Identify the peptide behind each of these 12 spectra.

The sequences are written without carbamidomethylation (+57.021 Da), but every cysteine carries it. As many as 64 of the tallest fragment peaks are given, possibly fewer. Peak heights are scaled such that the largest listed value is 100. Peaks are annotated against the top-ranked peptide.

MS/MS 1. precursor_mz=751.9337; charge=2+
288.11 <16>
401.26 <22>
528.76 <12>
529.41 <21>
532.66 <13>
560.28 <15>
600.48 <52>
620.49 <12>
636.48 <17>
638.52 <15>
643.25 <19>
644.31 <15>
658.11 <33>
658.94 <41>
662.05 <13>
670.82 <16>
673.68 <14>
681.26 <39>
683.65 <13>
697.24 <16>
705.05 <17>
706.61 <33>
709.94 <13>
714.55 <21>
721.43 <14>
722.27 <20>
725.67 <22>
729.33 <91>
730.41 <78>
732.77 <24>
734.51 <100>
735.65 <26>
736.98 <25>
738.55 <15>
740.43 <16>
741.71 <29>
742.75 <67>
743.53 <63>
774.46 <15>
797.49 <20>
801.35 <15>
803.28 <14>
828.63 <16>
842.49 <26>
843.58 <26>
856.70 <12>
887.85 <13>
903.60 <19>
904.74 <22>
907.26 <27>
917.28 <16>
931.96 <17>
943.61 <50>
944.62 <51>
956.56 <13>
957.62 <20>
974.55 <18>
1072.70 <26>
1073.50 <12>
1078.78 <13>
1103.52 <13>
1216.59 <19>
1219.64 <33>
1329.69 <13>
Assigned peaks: 288.11 -> y2, 401.26 -> y3, 529.41 -> y4, 600.48 -> y5, 729.33 -> y6, 842.49 -> y7, 943.61 -> y8, 1072.70 -> y9, 1219.64 -> y10, 560.28 -> b5, 774.46 -> b7, 903.60 -> b8, 974.55 -> b9, 956.56 -> b9-H2O, 742.75 -> precursor-H2O++, 1073.50 -> y9 isotope
ID: LGLFETIEAQILR
Confidence: 99%
Formula: C69H115N17O20
Precursor error: +1.6 ppm
Bonds covered: 9 of 12

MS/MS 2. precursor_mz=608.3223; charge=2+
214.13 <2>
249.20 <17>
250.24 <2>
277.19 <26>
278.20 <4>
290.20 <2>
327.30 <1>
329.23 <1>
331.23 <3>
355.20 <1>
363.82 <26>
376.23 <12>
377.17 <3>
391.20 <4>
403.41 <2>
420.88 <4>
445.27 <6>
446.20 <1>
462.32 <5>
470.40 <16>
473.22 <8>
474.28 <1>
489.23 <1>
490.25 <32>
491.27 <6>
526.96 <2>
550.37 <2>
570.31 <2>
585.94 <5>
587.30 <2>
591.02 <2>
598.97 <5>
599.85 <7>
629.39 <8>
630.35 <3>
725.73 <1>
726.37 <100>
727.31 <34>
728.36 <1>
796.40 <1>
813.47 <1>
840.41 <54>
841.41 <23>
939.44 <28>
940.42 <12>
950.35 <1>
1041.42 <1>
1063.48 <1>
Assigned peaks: 403.41 -> y3, 629.39 -> y5, 726.37 -> y6, 363.82 -> y6++, 840.41 -> y7, 420.88 -> y7++, 939.44 -> y8, 470.40 -> y8++, 277.19 -> b2, 376.23 -> b3, 490.25 -> b4, 587.30 -> b5, 473.22 -> b4-NH3, 249.20 -> a2, 462.32 -> a4, 377.17 -> b3 isotope, 474.28 -> b4-NH3 isotope, 491.27 -> b4 isotope, 630.35 -> y5 isotope, 727.31 -> y6 isotope, 841.41 -> y7 isotope, 940.42 -> y8 isotope
ID: YLVNPPEIDR
Confidence: 99%
Formula: C55H86N14O17
Precursor error: +0.4 ppm
Bonds covered: 5 of 9

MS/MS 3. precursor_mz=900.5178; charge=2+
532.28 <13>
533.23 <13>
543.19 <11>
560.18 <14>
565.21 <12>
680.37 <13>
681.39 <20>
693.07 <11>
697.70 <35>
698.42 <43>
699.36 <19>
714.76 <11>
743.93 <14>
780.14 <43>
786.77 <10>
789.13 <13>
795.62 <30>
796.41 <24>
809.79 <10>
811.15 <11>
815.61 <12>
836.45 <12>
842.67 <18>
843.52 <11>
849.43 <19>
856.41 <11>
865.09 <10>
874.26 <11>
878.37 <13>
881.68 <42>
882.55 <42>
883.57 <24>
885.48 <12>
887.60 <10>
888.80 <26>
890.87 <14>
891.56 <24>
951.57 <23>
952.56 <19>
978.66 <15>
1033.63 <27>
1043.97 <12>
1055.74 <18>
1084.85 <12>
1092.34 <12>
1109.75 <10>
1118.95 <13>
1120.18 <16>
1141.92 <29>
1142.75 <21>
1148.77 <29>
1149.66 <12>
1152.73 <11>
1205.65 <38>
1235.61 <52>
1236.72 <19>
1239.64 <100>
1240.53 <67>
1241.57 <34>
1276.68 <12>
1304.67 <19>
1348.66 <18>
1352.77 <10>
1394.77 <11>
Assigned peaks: 849.43 -> y7, 978.66 -> y8, 1148.77 -> y10, 1235.61 -> y11, 1348.66 -> y12, 780.14 -> y14++, 815.61 -> y15++, 565.21 -> b6, 951.57 -> b10, 1394.77 -> b14-H2O, 891.56 -> precursor-H2O++, 1149.66 -> y10 isotope, 1236.72 -> y11 isotope
ID: IGAPLISGLENYALLQK
Confidence: 99%
Formula: C83H138N20O24
Precursor error: +1.0 ppm
Bonds covered: 7 of 16

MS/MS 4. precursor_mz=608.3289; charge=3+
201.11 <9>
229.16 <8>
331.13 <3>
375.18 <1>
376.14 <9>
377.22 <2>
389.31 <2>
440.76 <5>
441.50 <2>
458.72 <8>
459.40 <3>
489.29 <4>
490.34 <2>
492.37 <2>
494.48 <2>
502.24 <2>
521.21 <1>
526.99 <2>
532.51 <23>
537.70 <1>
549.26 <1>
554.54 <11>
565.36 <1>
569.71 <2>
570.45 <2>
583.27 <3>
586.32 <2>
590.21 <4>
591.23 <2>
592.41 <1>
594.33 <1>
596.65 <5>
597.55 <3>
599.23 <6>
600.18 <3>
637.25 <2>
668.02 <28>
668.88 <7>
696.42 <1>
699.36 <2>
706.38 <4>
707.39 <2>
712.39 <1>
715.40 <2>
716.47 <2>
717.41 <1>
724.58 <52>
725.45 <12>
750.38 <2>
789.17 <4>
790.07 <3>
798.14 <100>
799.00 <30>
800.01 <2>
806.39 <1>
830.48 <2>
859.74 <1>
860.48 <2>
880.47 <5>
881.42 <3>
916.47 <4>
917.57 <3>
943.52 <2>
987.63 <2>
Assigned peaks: 583.27 -> y5, 880.47 -> y8, 440.76 -> y8++, 554.54 -> y10++, 668.02 -> y12++, 724.58 -> y13++, 798.14 -> y14++, 532.51 -> y14+++, 229.16 -> b2, 376.14 -> b3, 489.29 -> b4, 716.47 -> b6, 943.52 -> b8, 201.11 -> a2, 377.22 -> b3 isotope, 490.34 -> b4 isotope, 881.42 -> y8 isotope
ID: DLFLNINIPTVPSDHK
Confidence: 90%
Formula: C83H131N21O25
Precursor error: +1.3 ppm
Bonds covered: 6 of 15

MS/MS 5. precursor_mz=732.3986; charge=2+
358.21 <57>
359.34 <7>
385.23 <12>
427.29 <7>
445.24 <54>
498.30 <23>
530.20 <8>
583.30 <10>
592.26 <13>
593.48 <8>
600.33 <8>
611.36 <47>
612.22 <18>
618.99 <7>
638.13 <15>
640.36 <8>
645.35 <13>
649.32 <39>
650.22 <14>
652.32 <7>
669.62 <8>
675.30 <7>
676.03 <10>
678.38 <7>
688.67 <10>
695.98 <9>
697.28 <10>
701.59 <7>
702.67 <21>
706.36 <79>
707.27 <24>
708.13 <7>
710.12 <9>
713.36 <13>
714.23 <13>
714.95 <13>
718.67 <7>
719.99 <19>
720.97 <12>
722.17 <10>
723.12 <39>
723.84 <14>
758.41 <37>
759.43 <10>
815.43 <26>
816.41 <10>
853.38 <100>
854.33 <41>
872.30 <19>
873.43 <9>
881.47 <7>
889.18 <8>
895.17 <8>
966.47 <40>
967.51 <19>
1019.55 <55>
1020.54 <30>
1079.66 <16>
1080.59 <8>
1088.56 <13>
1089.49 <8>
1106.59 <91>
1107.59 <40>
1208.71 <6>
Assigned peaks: 358.21 -> y4, 445.24 -> y5, 592.26 -> y6, 649.32 -> y7, 706.36 -> y8, 853.38 -> y9, 966.47 -> y10, 1079.66 -> y11, 1208.71 -> y12, 640.36 -> y13++, 385.23 -> b4, 498.30 -> b5, 611.36 -> b6, 758.41 -> b7, 815.43 -> b8, 1019.55 -> b10, 1106.59 -> b11, 1088.56 -> b11-H2O, 583.30 -> a6, 723.12 -> precursor-H2O++, 359.34 -> y4 isotope, 612.22 -> b6 isotope, 650.22 -> y7 isotope, 707.27 -> y8 isotope, 759.43 -> b7 isotope, 816.41 -> b8 isotope, 854.33 -> y9 isotope, 967.51 -> y10 isotope, 1020.54 -> b10 isotope, 1080.59 -> y11 isotope, 1089.49 -> b11-H2O isotope, 1107.59 -> b11 isotope
ID: AIAELIFGGFSPGGK
Confidence: 99%
Formula: C69H106N16O19
Precursor error: +0.4 ppm
Bonds covered: 10 of 14

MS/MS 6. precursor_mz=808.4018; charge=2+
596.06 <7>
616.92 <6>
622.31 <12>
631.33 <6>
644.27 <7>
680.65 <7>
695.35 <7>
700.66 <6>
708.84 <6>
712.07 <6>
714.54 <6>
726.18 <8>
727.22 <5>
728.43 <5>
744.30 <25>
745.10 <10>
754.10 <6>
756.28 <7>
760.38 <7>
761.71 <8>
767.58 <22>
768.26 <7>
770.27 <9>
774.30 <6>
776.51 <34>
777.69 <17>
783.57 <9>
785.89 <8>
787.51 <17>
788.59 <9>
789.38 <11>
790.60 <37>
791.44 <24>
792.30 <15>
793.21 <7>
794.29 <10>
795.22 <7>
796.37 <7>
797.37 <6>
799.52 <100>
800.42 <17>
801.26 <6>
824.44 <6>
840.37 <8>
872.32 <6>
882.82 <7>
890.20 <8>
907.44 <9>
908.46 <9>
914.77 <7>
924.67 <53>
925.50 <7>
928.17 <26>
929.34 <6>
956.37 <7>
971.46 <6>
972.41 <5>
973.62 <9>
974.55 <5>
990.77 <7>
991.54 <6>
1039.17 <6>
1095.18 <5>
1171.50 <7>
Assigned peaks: 695.35 -> y7, 824.44 -> y8, 971.46 -> y9, 774.30 -> b7-H2O, 799.52 -> precursor-H2O++
ID: ESIDSLM[Oxidation]EVVHAAAK
Confidence: 98%
Formula: C68H114N18O25S
Precursor error: -2.0 ppm
Bonds covered: 3 of 14

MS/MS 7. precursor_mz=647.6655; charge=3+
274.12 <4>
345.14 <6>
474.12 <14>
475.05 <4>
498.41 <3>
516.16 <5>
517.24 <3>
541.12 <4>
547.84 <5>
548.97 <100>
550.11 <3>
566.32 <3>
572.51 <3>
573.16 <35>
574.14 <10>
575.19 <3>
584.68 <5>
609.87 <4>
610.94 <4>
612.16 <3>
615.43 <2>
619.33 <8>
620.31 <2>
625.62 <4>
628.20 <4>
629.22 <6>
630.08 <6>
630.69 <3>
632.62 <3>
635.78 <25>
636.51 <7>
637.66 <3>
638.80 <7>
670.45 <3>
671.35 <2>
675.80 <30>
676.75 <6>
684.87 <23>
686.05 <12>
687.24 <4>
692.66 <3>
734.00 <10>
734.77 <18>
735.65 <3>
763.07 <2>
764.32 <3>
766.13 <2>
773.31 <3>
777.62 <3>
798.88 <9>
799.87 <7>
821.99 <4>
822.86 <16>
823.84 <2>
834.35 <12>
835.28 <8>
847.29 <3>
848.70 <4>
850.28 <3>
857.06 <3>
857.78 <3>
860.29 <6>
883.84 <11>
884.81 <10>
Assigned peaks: 274.12 -> y2, 345.14 -> y3, 474.12 -> y4, 573.16 -> y5, 773.31 -> y7, 860.29 -> y8, 847.29 -> b7, 684.87 -> b12++, 734.77 -> b13++, 798.88 -> b14++, 834.35 -> b15++, 883.84 -> b16++, 675.80 -> b12-H2O++, 475.05 -> y4 isotope, 574.14 -> y5 isotope
ID: KVPFMDEYASSLVEAVR
Confidence: 99%
Formula: C87H137N21O27S
Precursor error: +1.7 ppm
Bonds covered: 8 of 16

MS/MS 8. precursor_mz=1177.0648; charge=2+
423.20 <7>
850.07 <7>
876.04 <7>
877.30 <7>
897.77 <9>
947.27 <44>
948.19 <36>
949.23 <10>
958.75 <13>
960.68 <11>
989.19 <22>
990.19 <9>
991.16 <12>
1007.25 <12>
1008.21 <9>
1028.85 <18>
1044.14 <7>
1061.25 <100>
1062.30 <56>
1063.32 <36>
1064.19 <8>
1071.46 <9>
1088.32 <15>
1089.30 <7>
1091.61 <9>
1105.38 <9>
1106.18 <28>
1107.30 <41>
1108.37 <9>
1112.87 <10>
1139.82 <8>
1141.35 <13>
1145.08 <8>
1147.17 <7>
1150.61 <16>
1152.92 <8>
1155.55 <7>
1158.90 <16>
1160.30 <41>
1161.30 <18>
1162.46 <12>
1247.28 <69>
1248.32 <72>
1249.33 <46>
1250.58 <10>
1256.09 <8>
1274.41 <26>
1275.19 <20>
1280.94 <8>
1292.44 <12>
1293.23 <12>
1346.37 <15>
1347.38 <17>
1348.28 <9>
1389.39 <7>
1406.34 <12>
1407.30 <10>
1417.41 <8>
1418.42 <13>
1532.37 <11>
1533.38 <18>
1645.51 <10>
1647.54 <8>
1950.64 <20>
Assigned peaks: 423.20 -> y3, 850.07 -> y7, 947.27 -> y8, 1061.25 -> y9, 1160.30 -> y10, 1247.28 -> y11, 1346.37 -> y12, 1417.41 -> y13, 1532.37 -> y14, 1645.51 -> y15, 1007.25 -> b9, 1106.18 -> b10, 1292.44 -> b12, 1406.34 -> b13, 1044.14 -> y9-NH3, 989.19 -> b9-H2O, 1088.32 -> b10-H2O, 1274.41 -> b12-H2O, 1389.39 -> b13-NH3, 1008.21 -> b9 isotope, 1062.30 -> y9 isotope, 1161.30 -> y10 isotope, 1407.30 -> b13 isotope
ID: TQYDEALDAVSVNPGEQIFEK
Confidence: 99%
Formula: C103H157N25O38
Precursor error: +1.2 ppm
Bonds covered: 10 of 20

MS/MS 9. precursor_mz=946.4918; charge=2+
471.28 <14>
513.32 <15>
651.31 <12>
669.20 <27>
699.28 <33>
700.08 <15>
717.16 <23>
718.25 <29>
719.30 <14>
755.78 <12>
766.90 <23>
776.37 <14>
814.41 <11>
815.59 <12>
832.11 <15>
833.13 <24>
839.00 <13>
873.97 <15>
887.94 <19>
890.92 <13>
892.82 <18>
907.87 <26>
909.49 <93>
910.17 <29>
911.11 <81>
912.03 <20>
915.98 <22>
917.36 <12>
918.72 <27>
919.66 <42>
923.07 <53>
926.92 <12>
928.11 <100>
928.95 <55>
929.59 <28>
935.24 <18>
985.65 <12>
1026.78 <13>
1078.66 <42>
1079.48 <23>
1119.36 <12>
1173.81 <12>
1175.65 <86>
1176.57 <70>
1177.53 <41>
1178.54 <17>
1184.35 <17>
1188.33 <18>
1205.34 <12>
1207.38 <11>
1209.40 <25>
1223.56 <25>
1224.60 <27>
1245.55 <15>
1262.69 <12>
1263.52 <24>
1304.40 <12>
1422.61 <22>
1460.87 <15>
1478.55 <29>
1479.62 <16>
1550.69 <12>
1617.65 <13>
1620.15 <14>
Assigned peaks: 471.28 -> y4, 669.20 -> y6, 1078.66 -> y10, 1175.65 -> y11, 1262.69 -> y12, 1478.55 -> y14, 832.11 -> y16++, 717.16 -> b7, 814.41 -> b8, 911.11 -> b9, 1223.56 -> b12, 1617.65 -> b16, 651.31 -> y6-H2O, 1245.55 -> y12-NH3, 699.28 -> b7-H2O, 1205.34 -> b12-H2O, 912.03 -> b9 isotope, 1079.48 -> y10 isotope, 1176.57 -> y11 isotope, 1479.62 -> y14 isotope
ID: TQIATDSPPPSQPTPVQK
Confidence: 99%
Formula: C82H134N22O29
Precursor error: +0.2 ppm
Bonds covered: 9 of 17

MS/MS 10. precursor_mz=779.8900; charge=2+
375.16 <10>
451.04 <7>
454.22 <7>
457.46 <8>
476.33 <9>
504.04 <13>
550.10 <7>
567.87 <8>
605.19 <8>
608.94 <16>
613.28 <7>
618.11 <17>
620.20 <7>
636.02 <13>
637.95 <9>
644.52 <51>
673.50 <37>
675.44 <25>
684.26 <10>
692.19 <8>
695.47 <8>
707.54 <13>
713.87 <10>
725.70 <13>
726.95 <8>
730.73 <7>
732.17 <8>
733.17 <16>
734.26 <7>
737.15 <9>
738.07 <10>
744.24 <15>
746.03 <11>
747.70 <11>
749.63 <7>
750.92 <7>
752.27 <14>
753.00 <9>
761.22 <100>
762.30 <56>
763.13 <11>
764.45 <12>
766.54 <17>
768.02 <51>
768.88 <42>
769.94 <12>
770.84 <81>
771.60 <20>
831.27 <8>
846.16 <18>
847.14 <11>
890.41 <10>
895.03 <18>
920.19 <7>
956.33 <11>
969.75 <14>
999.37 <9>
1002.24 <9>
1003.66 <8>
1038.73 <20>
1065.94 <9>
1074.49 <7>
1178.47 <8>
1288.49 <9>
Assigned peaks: 375.16 -> y3, 476.33 -> y4, 605.19 -> y5, 733.17 -> y6, 1288.49 -> y11, 673.50 -> y12++, 695.47 -> b7-H2O, 770.84 -> precursor-H2O++, 734.26 -> y6 isotope
ID: VNGPDTEIQETTVR
Confidence: 99%
Formula: C64H107N19O26
Precursor error: +1.3 ppm
Bonds covered: 6 of 13

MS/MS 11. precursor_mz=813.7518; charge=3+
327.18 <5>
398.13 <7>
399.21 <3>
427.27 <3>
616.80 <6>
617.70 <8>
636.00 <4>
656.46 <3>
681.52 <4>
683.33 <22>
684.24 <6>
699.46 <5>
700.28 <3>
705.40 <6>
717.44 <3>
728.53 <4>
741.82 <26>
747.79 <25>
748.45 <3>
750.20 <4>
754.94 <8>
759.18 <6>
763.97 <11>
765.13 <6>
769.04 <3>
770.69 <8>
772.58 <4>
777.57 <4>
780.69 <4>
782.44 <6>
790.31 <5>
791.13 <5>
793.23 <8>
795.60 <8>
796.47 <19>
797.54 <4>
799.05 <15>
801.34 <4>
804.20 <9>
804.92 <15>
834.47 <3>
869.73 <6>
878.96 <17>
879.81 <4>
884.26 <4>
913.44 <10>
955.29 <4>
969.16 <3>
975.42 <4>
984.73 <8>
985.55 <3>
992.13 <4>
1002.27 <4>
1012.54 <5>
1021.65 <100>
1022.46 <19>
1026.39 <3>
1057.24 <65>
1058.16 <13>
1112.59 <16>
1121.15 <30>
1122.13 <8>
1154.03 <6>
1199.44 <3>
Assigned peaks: 683.33 -> y6, 913.44 -> y8, 717.44 -> y13++, 834.47 -> y15++, 1021.65 -> y18++, 1057.24 -> y19++, 1121.15 -> y20++, 747.79 -> y20+++, 327.18 -> b3, 398.13 -> b4, 728.53 -> b13++, 763.97 -> b14++, 878.96 -> b16++, 741.82 -> y20-H2O+++, 684.24 -> y6 isotope
ID: VVQAPYNSFLHQAATEPSQPVR
Confidence: 90%
Formula: C109H167N31O33
Precursor error: -0.3 ppm
Bonds covered: 8 of 21

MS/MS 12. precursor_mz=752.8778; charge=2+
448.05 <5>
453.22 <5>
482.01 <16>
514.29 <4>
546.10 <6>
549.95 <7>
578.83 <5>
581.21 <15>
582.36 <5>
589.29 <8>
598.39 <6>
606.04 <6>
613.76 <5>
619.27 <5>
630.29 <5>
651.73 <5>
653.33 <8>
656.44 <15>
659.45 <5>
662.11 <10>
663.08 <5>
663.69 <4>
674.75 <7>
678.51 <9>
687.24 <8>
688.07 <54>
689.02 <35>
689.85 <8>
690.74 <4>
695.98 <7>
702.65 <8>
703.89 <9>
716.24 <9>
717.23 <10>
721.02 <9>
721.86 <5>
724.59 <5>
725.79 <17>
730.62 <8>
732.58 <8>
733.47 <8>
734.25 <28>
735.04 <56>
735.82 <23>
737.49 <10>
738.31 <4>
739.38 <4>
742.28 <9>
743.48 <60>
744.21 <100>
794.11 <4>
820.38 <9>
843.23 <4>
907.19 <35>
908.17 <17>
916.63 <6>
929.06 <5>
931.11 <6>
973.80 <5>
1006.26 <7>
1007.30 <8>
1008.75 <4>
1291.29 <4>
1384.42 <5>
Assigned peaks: 662.11 -> y6, 733.47 -> y7, 820.38 -> y8, 907.19 -> y9, 1006.26 -> y10, 598.39 -> b5, 843.23 -> b8, 716.24 -> y7-NH3, 482.01 -> b4-NH3, 581.21 -> b5-NH3, 744.21 -> precursor-H2O++, 582.36 -> b5-NH3 isotope, 663.08 -> y6 isotope, 908.17 -> y9 isotope
ID: QQELVSSAGEVTEK
Confidence: 90%
Formula: C62H105N17O26
Precursor error: -0.4 ppm
Bonds covered: 5 of 13

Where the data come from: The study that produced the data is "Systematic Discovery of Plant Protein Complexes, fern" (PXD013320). In terms of species, the sample is from Ceratopteris richardii. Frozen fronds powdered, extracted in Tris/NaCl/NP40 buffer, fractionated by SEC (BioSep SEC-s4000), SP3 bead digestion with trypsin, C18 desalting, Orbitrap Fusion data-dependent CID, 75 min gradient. Enzymatic digestion was performed using trypsin. Acquired on Orbitrap Fusion. Expect fragment mass errors of up to 0.5 m/z.